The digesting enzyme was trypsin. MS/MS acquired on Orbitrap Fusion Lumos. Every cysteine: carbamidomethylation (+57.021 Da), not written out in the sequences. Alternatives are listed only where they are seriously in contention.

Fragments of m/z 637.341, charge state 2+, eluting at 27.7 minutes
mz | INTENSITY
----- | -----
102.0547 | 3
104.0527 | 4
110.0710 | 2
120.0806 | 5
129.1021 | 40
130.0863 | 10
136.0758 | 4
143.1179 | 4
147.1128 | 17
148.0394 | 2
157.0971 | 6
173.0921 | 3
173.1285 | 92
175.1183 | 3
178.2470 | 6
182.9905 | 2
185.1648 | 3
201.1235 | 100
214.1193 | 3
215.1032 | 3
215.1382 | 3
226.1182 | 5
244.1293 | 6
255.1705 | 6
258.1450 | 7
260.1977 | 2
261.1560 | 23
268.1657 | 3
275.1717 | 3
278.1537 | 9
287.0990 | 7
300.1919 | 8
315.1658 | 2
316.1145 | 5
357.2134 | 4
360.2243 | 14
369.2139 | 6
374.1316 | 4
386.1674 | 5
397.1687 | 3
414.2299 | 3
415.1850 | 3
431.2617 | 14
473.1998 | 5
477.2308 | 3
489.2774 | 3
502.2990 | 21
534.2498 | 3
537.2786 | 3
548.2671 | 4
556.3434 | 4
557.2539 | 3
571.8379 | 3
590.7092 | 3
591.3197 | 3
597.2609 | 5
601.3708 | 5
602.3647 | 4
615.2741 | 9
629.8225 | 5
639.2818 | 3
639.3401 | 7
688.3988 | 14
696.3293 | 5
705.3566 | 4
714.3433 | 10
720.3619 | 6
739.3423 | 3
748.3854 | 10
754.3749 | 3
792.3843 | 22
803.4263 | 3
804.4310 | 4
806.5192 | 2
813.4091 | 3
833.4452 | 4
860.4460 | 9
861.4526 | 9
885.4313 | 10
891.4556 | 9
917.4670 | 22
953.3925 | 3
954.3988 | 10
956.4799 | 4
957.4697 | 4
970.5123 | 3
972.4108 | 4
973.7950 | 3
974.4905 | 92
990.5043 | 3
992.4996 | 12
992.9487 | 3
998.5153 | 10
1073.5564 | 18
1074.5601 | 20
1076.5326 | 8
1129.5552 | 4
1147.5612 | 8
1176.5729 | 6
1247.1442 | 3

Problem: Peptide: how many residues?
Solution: Its length is 14 residues.

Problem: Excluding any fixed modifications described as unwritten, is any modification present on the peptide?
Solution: Modifications to report: none.

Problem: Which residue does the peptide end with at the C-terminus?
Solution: Lysine [K].

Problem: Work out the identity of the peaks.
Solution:
- y1 +K, 147.1128
- y2 +N, 261.1560
- y3 +V, 360.2243
- y4 +A, 431.2617
- y5 +A, 502.2990
- y6 +V, 601.3708
- y7 +S, 688.3988
- y8 +D, 803.4263
- y9 +G, 860.4460
- y10 +G, 917.4670
- y11 +G, 974.4905
- y12 +V, 1073.5564
- y12++, 537.2786
- b2 +SL, 201.1235
- b3 +V, 300.1919
- b4 +G, 357.2134
- y1-H2O, 129.1021
- y1-NH3, 130.0863
- y2-NH3, 244.1293
- y11-H2O, 956.4799
- y11-NH3, 957.4697
- b9-H2O, 754.3749
- a2, 173.1285
- int. VG, 157.0971
- int. VN, 214.1193
- int. SVA, 258.1450
- int. GGGD, 287.0990
- y9 13C, 861.4526
- y12 13C, 1074.5601

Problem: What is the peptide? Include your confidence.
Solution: {"SLVGGGDSVAAVNK": "high"}